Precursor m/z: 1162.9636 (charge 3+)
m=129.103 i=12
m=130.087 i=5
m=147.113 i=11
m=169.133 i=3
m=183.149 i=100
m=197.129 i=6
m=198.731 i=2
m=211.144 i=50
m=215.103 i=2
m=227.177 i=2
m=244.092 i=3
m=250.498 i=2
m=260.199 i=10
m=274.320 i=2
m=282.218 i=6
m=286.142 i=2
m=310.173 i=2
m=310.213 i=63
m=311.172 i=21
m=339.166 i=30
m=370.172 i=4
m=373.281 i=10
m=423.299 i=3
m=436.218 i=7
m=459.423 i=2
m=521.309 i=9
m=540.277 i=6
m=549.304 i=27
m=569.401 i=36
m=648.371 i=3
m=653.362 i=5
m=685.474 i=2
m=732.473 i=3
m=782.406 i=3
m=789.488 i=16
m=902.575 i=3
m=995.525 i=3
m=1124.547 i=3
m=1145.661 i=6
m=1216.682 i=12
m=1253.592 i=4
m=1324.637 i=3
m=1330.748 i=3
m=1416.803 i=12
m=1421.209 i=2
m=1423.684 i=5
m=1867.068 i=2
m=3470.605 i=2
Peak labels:
y1-H2O: 129.103
y1-NH3: 130.087
y1: 147.113
y2: 260.199
int. VPI: 310.213
a4: 311.172
b4: 339.166
int. PGSQ: 370.172
y3: 373.281
int. PVII: 423.299
b5: 436.218
a6: 521.309
int. PGSQGI: 540.277
b6: 549.304
y5: 569.401
b7: 648.371
y6: 732.473
y7: 789.488
y8: 902.575
y10: 1145.661
y11: 1216.682
y13: 1416.803
Best match: [-17.0265]-QAGVPIVPGSQGIIENVEEAVSLANEIGYPVIIK, probability 0.90
Theoretical neutral mass: 3485.8658 Da
Precursor error: +0.9 ppm
Share of listed intensity explained: 59%
Backbone bonds with an ion: 14 of 33
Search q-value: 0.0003
Source protein: Biotin carboxylase 1 (accC1, P49787)
Protein positions: 125-158
Organism: Bacillus subtilis
Measured neutral mass: 3485.869 Da

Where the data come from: The biological source of the sample is Bacillus subtilis subsp. subtilis str. 168. The sample: strain: 168. Digestion enzyme: trypsin. Acquired on Q Exactive.